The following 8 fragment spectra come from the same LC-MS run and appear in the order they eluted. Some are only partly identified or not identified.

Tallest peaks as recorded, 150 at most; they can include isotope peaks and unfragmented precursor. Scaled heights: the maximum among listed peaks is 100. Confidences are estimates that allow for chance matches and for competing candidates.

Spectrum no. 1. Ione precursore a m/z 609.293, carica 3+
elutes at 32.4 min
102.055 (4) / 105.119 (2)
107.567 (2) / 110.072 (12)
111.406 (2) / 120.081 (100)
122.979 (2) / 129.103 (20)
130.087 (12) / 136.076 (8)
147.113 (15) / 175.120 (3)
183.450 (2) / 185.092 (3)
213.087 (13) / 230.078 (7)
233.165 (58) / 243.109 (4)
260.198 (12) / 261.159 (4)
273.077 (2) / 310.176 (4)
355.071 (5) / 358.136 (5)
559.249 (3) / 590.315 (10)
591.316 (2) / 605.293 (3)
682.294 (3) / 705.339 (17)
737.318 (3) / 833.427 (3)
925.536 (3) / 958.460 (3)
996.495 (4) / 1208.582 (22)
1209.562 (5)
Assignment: FIAGNDPDYKN[Deamidated]NSEIK, strong, 95%
Marked peaks: 102.055 -> immonium E | 120.081 -> immonium F | 129.103 -> y1-H2O | 130.087 -> y1-NH3 | 136.076 -> immonium Y | 147.113 -> y1 | 185.092 -> int(DP-CO) | 213.087 -> int(DP) | 230.078 -> int(ND) | 233.165 -> a2 | 243.109 -> int(AGN) | 260.198 -> y2 | 261.159 -> b2 | 358.136 -> int(AGND) | 590.315 -> y5 | 591.316 -> y5 isotope | 705.339 -> y6 | 833.427 -> y7 | 996.495 -> y8 | 1208.582 -> y10

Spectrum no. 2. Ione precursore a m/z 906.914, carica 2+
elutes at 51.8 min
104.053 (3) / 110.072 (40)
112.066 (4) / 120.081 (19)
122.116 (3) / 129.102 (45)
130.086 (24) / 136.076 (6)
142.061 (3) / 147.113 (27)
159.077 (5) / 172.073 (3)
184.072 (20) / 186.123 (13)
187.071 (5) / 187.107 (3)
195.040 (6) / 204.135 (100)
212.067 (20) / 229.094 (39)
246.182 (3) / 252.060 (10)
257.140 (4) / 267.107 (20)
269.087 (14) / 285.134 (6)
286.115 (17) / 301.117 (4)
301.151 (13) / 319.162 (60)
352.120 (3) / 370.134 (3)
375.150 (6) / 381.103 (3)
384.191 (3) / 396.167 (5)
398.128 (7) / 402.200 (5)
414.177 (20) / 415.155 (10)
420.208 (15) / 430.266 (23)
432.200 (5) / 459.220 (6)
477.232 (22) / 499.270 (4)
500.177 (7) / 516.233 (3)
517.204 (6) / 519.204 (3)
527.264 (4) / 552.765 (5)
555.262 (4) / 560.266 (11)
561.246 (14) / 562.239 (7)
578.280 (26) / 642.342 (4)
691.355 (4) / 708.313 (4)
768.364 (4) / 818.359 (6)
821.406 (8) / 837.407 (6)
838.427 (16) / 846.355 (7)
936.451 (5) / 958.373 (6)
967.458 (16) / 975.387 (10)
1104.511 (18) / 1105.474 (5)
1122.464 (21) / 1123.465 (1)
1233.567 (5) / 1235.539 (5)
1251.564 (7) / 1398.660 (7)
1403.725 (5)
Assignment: NNGEFFHEFITGTN[Deamidated]GK, very strong, 99%
Marked peaks: 110.072 -> immonium H | 120.081 -> immonium F | 129.102 -> y1-H2O | 130.086 -> y1-NH3 | 147.113 -> y1 | 159.077 -> int(TG) | 172.073 -> int(NG) | 186.123 -> y2-H2O | 187.071 -> int(GE) | 187.107 -> y2-NH3 | 204.135 -> y2 | 212.067 -> b2-NH3 | 229.094 -> b2 | 257.140 -> int(FH-CO) | 267.107 -> int(HE) | 269.087 -> b3-NH3 | 285.134 -> int(FH) | 286.115 -> b3 | 301.117 -> int(NGE) | 301.151 -> y3-H2O | 319.162 -> y3 | 375.150 -> int(TGTN[Deamidated]) | 396.167 -> int(FHE-H2O) | 398.128 -> b4-NH3 | 402.200 -> y4-H2O | 414.177 -> int(FHE) | 415.155 -> b4 | 420.208 -> y4 | 432.200 -> int(FFH) | 459.220 -> y5-H2O | 477.232 -> y5 | 527.264 -> int(HEFI) | 552.765 -> y10++ | 560.266 -> y6-H2O | 561.246 -> y6-NH3 | 578.280 -> y6 | 691.355 -> y7 | 818.359 -> a7 | 821.406 -> y8-NH3 | 838.427 -> y8 | 846.355 -> b7 | 958.373 -> b8-NH3 | 967.458 -> y9 | 975.387 -> b8 | 1104.511 -> y10 | 1122.464 -> b9 | 1123.465 -> b9 isotope | 1233.567 -> y11-H2O | 1235.539 -> b10 | 1398.660 -> y12

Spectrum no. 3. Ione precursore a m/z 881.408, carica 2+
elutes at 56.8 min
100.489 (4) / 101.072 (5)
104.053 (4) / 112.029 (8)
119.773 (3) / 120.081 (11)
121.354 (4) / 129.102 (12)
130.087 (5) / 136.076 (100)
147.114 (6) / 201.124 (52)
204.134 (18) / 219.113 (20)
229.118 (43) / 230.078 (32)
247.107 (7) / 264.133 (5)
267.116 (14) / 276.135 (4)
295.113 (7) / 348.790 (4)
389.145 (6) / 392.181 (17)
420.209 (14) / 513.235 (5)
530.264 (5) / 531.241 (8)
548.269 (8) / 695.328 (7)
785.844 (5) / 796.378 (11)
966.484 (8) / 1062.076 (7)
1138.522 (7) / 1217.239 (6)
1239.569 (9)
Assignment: DIYMTGDGLTFQTN[Deamidated]GK, very strong, 98%
Marked peaks: 101.072 -> immonium Q | 104.053 -> immonium M | 120.081 -> immonium F | 129.102 -> y1-H2O | 130.087 -> y1-NH3 | 136.076 -> immonium Y | 147.114 -> y1 | 201.124 -> a2 | 204.134 -> y2 | 229.118 -> b2 | 230.078 -> int(GDG) | 267.116 -> int(YM-CO) | 276.135 -> int(FQ) | 295.113 -> int(YM) | 392.181 -> b3 | 420.209 -> y4 | 530.264 -> y5-H2O | 531.241 -> y5-NH3 | 548.269 -> y5 | 695.328 -> y6 | 796.378 -> y7 | 966.484 -> y9 | 1138.522 -> y11 | 1239.569 -> y12

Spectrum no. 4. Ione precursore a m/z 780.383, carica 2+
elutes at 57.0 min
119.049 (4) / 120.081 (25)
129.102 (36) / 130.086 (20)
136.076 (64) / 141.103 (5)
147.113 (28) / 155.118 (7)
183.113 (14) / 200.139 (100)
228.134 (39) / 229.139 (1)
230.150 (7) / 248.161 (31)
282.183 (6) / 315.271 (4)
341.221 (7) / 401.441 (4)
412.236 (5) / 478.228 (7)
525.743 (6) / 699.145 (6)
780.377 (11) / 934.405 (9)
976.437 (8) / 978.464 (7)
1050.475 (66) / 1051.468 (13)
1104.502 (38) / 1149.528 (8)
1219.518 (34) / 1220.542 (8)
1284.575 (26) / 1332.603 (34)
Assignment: NLLDGLTGEDVYTK + a sodium ion in place of a proton (+21.982 Da) (site open), strong, 90%
Marked peaks: 129.102 -> y1-H2O | 130.086 -> y1-NH3 | 136.076 -> immonium Y | 147.113 -> y1 | 200.139 -> a2 | 228.134 -> b2 | 229.139 -> b2 isotope | 230.150 -> y2-H2O | 248.161 -> y2 | 341.221 -> b3 | 780.377 -> p++ | 934.405 -> y8 | 1050.475 -> b10 | 1104.502 -> y10 | 1149.528 -> b11 | 1332.603 -> y12

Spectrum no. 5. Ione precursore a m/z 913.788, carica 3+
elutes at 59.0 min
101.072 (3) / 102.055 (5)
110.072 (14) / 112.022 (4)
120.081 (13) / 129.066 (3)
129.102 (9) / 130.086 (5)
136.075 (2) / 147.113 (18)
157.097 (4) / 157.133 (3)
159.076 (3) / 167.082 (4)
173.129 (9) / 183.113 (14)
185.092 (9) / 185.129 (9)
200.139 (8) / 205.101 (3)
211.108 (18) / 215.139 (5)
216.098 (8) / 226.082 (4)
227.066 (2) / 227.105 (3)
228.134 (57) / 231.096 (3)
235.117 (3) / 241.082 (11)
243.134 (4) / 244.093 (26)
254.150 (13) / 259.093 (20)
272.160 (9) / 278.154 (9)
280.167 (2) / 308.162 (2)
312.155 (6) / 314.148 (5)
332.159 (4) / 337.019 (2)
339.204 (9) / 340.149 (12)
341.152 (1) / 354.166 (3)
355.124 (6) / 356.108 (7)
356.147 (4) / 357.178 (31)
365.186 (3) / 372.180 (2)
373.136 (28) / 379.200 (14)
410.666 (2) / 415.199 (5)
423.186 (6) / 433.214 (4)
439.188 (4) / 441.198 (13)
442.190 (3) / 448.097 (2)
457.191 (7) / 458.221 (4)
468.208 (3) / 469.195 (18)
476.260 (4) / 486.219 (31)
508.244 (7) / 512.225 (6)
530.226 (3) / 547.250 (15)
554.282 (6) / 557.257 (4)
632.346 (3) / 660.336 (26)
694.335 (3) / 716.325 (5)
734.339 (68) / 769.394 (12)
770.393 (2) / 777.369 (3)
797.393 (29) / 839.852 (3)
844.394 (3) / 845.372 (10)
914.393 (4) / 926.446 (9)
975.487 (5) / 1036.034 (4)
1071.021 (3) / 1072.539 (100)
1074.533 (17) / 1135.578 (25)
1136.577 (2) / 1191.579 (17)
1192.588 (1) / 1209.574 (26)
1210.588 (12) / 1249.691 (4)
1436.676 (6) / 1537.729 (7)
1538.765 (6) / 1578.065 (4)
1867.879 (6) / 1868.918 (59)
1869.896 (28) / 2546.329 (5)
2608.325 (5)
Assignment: LNEEIASLPSFTN[Deamidated]IHPLQPEETMK, moderate, 80%; none of these, very weak, 20%
Marked peaks: 101.072 -> immonium Q | 102.055 -> immonium E | 110.072 -> immonium H | 120.081 -> immonium F | 129.102 -> y1-H2O | 130.086 -> y1-NH3 | 147.113 -> y1 | 157.097 -> int(PS-CO) | 157.133 -> int(IA-CO) | 159.076 -> int(AS) | 167.082 -> int(PS-H2O) | 185.092 -> int(PS) | 185.129 -> int(IA) | 200.139 -> a2 | 211.108 -> b2-NH3 | 215.139 -> int(EI-CO) | 216.098 -> int(NE-CO) | 226.082 -> int(NE-H2O) | 227.105 -> int(PE) | 228.134 -> b2 | 231.096 -> int(ET) | 235.117 -> int(HP) | 241.082 -> int(EE-H2O) | 243.134 -> int(EI) | 244.093 -> int(NE) | 254.150 -> int(IAS-H2O) | 259.093 -> int(EE) | 272.160 -> int(IAS) | 278.154 -> y2 | 314.148 -> int(PSF-H2O) | 332.159 -> int(PSF) | 339.204 -> int(PLQ) | 340.149 -> b3-NH3 | 341.152 -> b3-NH3 isotope | 354.166 -> int(EEI-H2O) | 355.124 -> int(NEE-H2O) | 356.147 -> int(PEE) | 357.178 -> b3 | 372.180 -> int(EEI) | 373.136 -> int(NEE) | 379.200 -> y3 | 423.186 -> y7-NH3++ | 457.191 -> int(PEET) | 458.221 -> a4 | 468.208 -> b4-H2O | 469.195 -> b4-NH3 | 476.260 -> int(HPLQ) | 486.219 -> b4 | 508.244 -> y4 | 716.325 -> y6-H2O | 734.339 -> y6 | 844.394 -> y7-H2O | 845.372 -> y7-NH3 | 926.446 -> y16-H2O++ | 975.487 -> y8 | 1071.021 -> y19++ | 1072.539 -> y9 | 1191.579 -> y10-H2O | 1192.588 -> y10-H2O isotope | 1538.765 -> y13 | 1869.896 -> y16

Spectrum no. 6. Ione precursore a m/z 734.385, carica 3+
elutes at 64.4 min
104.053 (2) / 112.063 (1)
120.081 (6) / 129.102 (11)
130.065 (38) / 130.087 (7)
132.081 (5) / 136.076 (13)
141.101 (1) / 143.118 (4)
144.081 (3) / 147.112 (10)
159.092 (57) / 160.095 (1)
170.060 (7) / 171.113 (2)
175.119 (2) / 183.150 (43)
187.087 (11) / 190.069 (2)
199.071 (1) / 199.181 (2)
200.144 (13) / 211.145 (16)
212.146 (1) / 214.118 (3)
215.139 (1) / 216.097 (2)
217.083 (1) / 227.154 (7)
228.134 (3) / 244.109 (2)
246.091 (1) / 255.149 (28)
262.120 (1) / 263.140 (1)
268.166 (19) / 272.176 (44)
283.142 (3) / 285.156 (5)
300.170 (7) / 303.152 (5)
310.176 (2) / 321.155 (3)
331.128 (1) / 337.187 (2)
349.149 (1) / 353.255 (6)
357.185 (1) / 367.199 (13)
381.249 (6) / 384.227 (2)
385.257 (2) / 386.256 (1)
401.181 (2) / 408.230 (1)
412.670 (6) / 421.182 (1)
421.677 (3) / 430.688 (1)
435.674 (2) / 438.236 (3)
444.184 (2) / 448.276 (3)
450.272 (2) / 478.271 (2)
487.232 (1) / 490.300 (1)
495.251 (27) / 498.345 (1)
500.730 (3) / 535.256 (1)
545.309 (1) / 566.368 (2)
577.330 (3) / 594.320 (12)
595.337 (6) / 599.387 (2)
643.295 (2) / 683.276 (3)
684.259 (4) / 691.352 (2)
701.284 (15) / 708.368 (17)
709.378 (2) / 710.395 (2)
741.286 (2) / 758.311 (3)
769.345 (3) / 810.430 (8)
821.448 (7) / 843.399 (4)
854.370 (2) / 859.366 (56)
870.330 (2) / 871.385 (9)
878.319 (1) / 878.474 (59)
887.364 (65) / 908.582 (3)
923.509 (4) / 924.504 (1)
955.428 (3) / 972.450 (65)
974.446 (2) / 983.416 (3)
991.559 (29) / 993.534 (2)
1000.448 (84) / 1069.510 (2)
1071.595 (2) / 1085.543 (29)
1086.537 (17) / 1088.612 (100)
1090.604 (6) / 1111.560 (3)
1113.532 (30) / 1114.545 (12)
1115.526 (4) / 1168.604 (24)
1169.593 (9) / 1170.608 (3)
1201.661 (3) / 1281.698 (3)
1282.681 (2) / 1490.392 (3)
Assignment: unassigned

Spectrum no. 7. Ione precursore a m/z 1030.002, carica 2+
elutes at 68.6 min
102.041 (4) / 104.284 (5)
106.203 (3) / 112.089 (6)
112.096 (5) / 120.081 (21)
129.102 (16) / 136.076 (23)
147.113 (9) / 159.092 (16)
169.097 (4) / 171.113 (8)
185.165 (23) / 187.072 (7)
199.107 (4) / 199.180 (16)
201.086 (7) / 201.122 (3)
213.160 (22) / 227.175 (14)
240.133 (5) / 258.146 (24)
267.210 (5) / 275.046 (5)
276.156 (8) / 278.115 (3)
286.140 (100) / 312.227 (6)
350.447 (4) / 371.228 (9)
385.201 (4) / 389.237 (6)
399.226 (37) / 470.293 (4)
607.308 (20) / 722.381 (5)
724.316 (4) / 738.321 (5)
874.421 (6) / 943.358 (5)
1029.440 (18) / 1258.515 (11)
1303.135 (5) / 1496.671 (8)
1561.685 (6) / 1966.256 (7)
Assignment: ADVLVYNGLDM[Oxidation]EFWLEK with an M+1 precursor, moderate, 80%; ADVLVYN[Deamidated]GLDM[Oxidation]EFWLEK, very weak, 10%
Either deamidation, or the instrument picked a heavier isotope.
Marked peaks (best match): 120.081 -> immonium F | 129.102 -> y1-H2O | 136.076 -> immonium Y | 147.113 -> y1 | 159.092 -> immonium W | 171.113 -> int(GL) | 185.165 -> int(VL-CO) | 187.072 -> b2 | 213.160 -> int(VL) | 258.146 -> a3 | 276.156 -> y2 | 278.115 -> int(YN) | 286.140 -> b3 | 312.227 -> int(VLV) | 371.228 -> y3-H2O | 389.237 -> y3 | 399.226 -> b4

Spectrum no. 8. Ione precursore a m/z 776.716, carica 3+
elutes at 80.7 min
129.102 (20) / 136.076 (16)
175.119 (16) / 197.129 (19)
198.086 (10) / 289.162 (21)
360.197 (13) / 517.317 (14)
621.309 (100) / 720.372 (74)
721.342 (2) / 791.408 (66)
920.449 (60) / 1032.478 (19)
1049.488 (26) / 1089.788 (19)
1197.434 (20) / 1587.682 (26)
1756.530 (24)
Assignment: AGSPVYEM[Oxidation]LASGVEEAVNFANR with an M+1 precursor, strong, 90%
Marked peaks: 136.076 -> immonium Y | 175.119 -> y1 | 197.129 -> int(PV) | 198.086 -> b3-H2O | 289.162 -> y2 | 360.197 -> y3 | 621.309 -> y5 | 720.372 -> y6 | 791.408 -> y7 | 920.449 -> y8 | 1032.478 -> y9-NH3 | 1049.488 -> y9

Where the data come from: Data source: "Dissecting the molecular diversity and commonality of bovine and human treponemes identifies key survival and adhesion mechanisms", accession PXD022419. Experimental condition: organism: Treponema pedis; material: cell pellet. Proteins were digested with trypsin. Instrument used: Q Exactive.